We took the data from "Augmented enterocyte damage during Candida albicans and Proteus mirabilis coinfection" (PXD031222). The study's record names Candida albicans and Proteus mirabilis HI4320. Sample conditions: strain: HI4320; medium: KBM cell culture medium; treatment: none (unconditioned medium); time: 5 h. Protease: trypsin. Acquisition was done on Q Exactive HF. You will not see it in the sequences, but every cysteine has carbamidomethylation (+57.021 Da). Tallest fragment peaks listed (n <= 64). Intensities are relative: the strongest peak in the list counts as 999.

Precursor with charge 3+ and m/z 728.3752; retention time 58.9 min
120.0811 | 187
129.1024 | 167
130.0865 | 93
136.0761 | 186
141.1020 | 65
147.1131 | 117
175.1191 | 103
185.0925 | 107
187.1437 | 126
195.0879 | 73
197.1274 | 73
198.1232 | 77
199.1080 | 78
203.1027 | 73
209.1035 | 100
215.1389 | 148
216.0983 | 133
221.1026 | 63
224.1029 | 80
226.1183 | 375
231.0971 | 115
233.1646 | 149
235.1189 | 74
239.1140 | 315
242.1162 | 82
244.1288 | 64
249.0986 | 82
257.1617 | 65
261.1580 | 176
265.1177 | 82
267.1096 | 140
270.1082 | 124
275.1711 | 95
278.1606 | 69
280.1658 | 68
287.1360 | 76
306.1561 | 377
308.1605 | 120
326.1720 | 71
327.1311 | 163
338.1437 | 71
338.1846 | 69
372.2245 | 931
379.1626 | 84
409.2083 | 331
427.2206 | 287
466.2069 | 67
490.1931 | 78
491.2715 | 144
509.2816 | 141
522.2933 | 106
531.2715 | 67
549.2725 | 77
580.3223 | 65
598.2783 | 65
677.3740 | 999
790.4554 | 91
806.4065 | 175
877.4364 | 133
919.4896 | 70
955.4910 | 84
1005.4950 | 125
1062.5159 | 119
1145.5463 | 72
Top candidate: (pyro)-QTLTIEHAQGTTEIPAHPQK (secure)
Modifications: cyclisation to pyroglutamate on the N-terminus
Calculated mass: 2182.1018 Da
Precursor mass error: +0.9 ppm
Cleavages seen: 14 of 19
Species: Proteus mirabilis
Measured neutral mass: 2182.104 Da
Residues the ladder does not order: Q1-L3, I5-H7
Peaks accounted for: y1 = 147.1131, y2 = 275.1711, y3 = 372.2245, y4 = 509.2816, y5 = 580.3223, y6 = 677.3740, y7 = 790.4554, y8 = 919.4896, b3 = 326.1720, b4 = 427.2206, b7 = 806.4065, b8 = 877.4364, b9 = 1005.4950, b10 = 1062.5159, y1-H2O = 129.1024, y1-NH3 = 130.0865, y2-H2O = 257.1617, y4-H2O = 491.2715, b3-H2O = 308.1605, b4-H2O = 409.2083, b5-H2O = 522.2933, b11-H2O = 1145.5463, a2 = 185.0925, internal TL-CO = 187.1437, internal TL-H2O = 197.1274, internal PQ-CO = 198.1232, internal TT = 203.1027, internal HA = 209.1035, internal TL = 215.1389, internal PQ = 226.1183, internal TE = 231.0971, internal HP = 235.1189, internal EH-CO = 239.1140, internal EH-H2O = 249.0986, internal EH = 267.1096, internal QGT = 287.1360, internal PAH = 306.1561, internal EHA = 338.1437, internal EHAQ = 466.2069, internal PAHPQ = 531.2715